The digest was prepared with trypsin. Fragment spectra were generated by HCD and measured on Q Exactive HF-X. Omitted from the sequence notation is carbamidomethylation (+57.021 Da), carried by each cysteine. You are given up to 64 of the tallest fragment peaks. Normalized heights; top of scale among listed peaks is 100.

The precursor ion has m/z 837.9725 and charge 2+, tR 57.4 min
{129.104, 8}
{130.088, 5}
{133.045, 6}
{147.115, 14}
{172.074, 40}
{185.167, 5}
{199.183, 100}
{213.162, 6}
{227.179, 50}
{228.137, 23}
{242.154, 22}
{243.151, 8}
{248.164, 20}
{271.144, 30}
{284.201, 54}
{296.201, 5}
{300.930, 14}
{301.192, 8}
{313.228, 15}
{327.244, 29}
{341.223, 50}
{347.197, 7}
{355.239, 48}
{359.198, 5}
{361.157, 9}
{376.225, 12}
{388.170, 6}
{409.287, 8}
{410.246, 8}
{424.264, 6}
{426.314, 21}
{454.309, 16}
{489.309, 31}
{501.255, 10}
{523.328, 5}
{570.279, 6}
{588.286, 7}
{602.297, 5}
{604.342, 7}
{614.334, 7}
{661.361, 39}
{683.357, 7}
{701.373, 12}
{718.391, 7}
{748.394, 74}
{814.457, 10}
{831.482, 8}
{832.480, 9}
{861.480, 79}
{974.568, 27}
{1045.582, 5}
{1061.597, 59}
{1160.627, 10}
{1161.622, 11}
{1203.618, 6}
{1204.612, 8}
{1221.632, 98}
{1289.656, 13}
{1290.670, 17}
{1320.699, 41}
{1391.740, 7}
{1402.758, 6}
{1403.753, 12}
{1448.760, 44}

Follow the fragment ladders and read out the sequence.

A precursor at m/z 837.9725 with charge 2+ means a neutral mass of 1673.930 Da.

Beginning at water plus a proton (19.018), read the y ions from the C-terminus:
y1 147.115: +128.097 = K
y2 248.164: +101.049 = T
y3 376.225: +128.061 = Q
y4 489.309: +113.084 = L/I
y5 604.342: +115.033 = D
y6 661.361: +57.019 = G
y7 748.394: +87.033 = S
y8 861.480: +113.086 = L/I
y9 974.568: +113.088 = L/I
y10 1061.597: +87.029 = S
y11 1221.632: +160.035 = C(+57.02)
y12 1320.699: +99.067 = V
y13 1391.740: +71.041 = A
y14 1448.760: +57.020 = G
From the end of the y ladder to the whole peptide (MH+): 226.18 = possibly L/I + L/I

The b ladder begins at 1.007 (a proton) and is read from the N-terminus:
b2 227.179: +226.172 = possibly L/I + L/I
b3 284.201: +57.022 = G
b4 355.239: +71.038 = A
b5 454.309: +99.070 = V
b7 701.373: +247.064 = perhaps C(+57.02) + S (order unknown)
b8 814.457: +113.084 = L/I

Putting the steps together: [226.172 Da]GAVCSLLSGDLQTK. This is not a full sequence. L stands for leucine or isoleucine, which have the same mass.

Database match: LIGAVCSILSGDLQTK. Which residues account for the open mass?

Gap 226.172 -> LI (226.168)
The whole peptide comes to 1673.902 Da, against 1673.930 measured.

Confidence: near certain
Interpreted peaks:
129.104 y1-H2O
130.088 y1-NH3
133.045 imm. C(cam)
147.115 y1
199.183 a2
227.179 b2
228.137 int(GAV)
242.154 int(LQ)
248.164 y2
284.201 b3
327.244 a4
341.223 int(IGAV)
355.239 b4
359.198 y3-NH3
361.157 int(CSI)
376.225 y3
388.170 int(GAVC)
426.314 a5
454.309 b5
489.309 y4
604.342 y5
661.361 y6
683.357 b7-H2O
701.373 b7
748.394 y7
814.457 b8
861.480 y8
974.568 y9
1061.597 y10
1203.618 y11-H2O
1204.612 y11-NH3
1221.632 y11
1320.699 y12
1391.740 y13
1448.760 y14